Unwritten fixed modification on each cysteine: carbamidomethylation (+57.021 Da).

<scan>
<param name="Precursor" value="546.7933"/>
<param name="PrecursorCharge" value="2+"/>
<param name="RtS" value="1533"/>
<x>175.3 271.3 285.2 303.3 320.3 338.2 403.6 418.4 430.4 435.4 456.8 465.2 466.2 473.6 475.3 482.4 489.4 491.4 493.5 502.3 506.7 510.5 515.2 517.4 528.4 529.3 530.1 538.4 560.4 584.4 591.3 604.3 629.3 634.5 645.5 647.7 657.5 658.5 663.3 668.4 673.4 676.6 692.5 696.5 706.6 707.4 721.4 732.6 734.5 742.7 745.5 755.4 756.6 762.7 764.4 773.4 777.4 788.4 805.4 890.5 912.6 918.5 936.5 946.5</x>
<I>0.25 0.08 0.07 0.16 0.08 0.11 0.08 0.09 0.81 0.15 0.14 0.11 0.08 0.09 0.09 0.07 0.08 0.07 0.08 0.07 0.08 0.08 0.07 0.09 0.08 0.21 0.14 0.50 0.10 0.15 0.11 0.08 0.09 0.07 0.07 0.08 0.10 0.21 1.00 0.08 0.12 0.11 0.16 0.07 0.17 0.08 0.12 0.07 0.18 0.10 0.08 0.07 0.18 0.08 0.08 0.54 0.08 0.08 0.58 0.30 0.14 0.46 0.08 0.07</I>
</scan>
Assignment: YRDLDAAIR 99%
Cleavages seen: 6 of 8 | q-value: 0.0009 | Residues whose order the peaks leave open: Y1-R2, L4-D5
Fragment assignments: 175.3 (y1), 271.3 (y2-NH3), 303.3 (b2-NH3), 320.3 (b2), 430.4 (y4), 435.4 (b3), 528.4 (y5-NH3), 645.5 (b5-H2O), 658.5 (y6), 663.3 (b5), 734.5 (b6), 755.4 (y7-H2O), 773.4 (y7), 788.4 (b7-NH3), 805.4 (b7), 890.5 (a8), 912.6 (y8-NH3), 918.5 (b8)

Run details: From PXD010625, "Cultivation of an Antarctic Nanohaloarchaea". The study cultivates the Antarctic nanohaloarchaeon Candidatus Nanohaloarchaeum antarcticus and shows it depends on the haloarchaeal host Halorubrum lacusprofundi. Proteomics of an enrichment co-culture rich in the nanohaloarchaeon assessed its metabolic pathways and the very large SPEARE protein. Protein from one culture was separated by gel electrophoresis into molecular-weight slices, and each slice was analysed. Sample conditions: run type: fraction series; organism: Candidatus Nanohaloarchaeum antarcticus with Halorubrum lacusprofundi (enrichment co-culture); material: cells (whole cell protein extract); extract: SDS-PAGE gel slice, in-gel trypsin digest; fraction: gel slice below 52 kDa. Proteins were cut into peptides with trypsin. The peptides were measured on Orbitrap Fusion Lumos. Fragment masses are of low resolution, good to about 0.5 m/z.